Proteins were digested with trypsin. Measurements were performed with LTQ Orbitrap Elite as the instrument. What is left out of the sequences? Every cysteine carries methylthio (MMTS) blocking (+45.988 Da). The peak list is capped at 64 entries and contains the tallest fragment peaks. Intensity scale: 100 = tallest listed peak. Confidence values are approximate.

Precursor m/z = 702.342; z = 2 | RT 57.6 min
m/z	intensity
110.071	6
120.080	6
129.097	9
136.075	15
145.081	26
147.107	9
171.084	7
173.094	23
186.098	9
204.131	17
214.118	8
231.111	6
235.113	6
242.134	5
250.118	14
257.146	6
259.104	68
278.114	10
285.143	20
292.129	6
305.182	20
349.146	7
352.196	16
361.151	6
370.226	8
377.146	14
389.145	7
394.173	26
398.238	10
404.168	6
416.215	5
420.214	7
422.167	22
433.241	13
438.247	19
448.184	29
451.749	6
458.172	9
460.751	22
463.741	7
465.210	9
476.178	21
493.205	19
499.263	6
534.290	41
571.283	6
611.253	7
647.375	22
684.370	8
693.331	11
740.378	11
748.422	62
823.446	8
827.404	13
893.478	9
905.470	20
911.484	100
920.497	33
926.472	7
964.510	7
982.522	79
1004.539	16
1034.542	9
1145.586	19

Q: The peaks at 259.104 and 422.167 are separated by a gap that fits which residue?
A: A residue mass of 163.063, that of tyrosine (Y), matches the observed gap of 163.063.

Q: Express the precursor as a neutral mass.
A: 1402.669 Da; that is (m/z − 1.00728) times 2.

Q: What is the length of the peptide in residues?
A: Residues: 13.

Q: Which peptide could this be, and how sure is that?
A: SGNYAYTITQTGK
Confidence: 99%

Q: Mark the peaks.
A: 305.182 -> y3 | 433.241 -> y4 | 534.290 -> y5 | 647.375 -> y6 | 748.422 -> y7 | 911.484 -> y8 | 982.522 -> y9 | 1145.586 -> y10 | 259.104 -> b3 | 422.167 -> b4 | 493.205 -> b5 | 416.215 -> y4-NH3 | 893.478 -> y8-H2O | 964.510 -> y9-H2O | 476.178 -> b5-NH3 | 231.111 -> a3 | 394.173 -> a4 | 465.210 -> a5 | 250.118 -> internal NY-CO | 278.114 -> internal NY | 136.075 -> Imm-Y